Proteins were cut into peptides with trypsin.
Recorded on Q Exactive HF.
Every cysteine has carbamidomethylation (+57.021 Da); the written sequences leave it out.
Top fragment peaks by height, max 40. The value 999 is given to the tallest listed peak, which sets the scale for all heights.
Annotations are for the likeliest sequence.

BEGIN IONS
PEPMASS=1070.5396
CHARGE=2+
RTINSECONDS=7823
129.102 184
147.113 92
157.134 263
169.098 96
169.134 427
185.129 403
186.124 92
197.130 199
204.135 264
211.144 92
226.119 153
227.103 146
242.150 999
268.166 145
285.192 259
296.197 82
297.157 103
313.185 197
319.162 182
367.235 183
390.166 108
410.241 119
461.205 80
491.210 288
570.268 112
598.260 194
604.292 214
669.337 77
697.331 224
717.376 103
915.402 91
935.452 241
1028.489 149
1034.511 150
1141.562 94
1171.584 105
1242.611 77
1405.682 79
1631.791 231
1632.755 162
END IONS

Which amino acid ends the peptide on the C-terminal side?
Residue: lysine (K).

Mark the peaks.
y1 +K (147.113), y2 +G (204.135), y3 +D (319.162), y5 +GD (491.210), y6 +L (604.292), y7 +I (717.376), y9 +SM (935.452), y10 +V (1034.511), y11 +H (1171.584), y12 +A (1242.611), y13 +Y (1405.682), y15 +PE (1631.791), b2 +AL (185.129), b3 +G (242.150), b4 +A (313.185), b5 +P (410.241), y1-H2O (129.102), y2-H2O (186.124), a2 (157.134), a4 (285.192), AP internal (169.098), PV-CO internal (169.134), PV internal (197.130), GAP internal (226.119), PE internal (227.103), APV internal (268.166), PEY internal (390.166), PEYA internal (461.205), PEYAH internal (598.260), PEYAHV internal (697.331)

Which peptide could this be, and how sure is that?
{"ALGAPVPEYAHVSMILGDDGK": "99%"}

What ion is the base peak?
The peak at m/z 242.150 comes from b3, that is, the first 3 residues (ALG), charge 1+.

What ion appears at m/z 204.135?
m/z 204.135 is due to y2, that is, the last 2 residues (GK), charge 1+.

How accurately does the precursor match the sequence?
Computed m/z 1070.5408, giving -1.1 ppm error.